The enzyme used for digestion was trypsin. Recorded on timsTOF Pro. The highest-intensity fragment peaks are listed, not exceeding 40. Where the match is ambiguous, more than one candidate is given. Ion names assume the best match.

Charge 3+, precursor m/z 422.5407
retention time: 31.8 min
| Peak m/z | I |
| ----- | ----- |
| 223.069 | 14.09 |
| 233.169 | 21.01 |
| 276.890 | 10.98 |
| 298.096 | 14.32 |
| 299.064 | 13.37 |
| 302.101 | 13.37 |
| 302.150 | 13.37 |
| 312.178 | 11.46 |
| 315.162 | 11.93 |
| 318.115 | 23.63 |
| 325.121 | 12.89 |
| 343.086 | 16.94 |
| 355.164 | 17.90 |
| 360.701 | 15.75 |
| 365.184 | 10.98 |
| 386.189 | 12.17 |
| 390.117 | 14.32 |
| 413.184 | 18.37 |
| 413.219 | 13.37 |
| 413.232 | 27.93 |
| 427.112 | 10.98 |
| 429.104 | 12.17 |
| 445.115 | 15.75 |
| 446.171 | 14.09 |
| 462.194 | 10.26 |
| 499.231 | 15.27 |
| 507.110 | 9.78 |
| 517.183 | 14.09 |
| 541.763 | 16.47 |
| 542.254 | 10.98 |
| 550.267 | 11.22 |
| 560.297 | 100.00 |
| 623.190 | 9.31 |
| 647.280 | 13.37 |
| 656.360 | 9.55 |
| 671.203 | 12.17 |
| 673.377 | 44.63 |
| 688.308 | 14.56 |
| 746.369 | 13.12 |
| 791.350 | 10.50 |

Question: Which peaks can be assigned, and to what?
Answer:
- y2 +HR, 312.178
- y3 +T, 413.219
- y4 +F, 560.297
- y5 +L, 673.377
- b4, 462.194
- y5-NH3, 656.360
- b6-H2O, 688.308
- int. GML, 302.150
- int. QEGM, 446.171

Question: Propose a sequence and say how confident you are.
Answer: FQEGMLFTHR
Reliability: 0.99

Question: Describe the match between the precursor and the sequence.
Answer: The mass error is -1.6 ppm, as the calculated m/z is 422.5414.

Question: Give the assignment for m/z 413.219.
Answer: At m/z 413.219 the ion is y3, which denotes the last 3 residues (THR), charge 1+.

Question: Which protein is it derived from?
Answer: NAD(FAD)-utilizing dehydrogenase (CCNA_01545, A0A0H3C7P9), residues 223 to 232.

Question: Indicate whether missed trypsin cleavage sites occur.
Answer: No missed sites.